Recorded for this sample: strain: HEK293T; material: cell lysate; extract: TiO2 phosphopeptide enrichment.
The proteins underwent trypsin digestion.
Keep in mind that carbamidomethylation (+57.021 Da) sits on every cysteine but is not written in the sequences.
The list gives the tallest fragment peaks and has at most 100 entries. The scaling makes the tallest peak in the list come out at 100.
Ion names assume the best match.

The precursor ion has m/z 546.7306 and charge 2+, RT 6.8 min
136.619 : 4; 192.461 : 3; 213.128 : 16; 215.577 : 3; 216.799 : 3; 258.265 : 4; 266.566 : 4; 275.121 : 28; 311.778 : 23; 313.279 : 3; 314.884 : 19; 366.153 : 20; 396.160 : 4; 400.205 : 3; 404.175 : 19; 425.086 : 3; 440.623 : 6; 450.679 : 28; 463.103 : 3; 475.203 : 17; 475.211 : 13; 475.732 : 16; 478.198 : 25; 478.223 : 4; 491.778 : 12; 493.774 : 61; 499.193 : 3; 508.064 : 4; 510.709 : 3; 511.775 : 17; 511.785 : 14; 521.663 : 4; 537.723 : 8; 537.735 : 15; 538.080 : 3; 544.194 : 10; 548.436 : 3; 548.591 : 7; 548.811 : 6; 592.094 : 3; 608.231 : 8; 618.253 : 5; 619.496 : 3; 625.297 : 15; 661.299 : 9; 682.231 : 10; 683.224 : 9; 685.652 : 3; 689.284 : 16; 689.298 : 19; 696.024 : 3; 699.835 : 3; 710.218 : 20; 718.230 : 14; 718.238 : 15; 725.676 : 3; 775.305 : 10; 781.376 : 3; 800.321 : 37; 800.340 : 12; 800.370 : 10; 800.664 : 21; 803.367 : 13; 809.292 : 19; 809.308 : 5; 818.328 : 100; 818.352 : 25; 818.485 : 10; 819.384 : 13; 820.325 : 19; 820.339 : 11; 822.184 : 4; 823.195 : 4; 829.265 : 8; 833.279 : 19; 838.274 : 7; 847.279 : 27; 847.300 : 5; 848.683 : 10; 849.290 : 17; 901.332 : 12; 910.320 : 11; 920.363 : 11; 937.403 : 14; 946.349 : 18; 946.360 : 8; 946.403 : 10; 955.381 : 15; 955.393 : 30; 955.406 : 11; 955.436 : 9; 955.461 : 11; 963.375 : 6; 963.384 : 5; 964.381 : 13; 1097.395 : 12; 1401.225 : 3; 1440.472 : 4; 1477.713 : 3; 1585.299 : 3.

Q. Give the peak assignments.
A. 618.253 = y4; 689.284 = y5; 818.328 = y6; 955.393 = y7; 478.198 = y7^2+; 275.121 = b2; 404.175 = b3; 475.203 = b4; 718.238 = b5; 847.279 = b6; 946.349 = b7; 800.321 = y6-18; 829.265 = b6-18; 537.723 = precursor-18^2+

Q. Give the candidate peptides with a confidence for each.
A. HHEAY(ph)EVK
ID confidence: confident

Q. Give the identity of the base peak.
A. m/z 818.328 corresponds to y6, i.e. the last 6 residues (EAYEVK), charge 1+.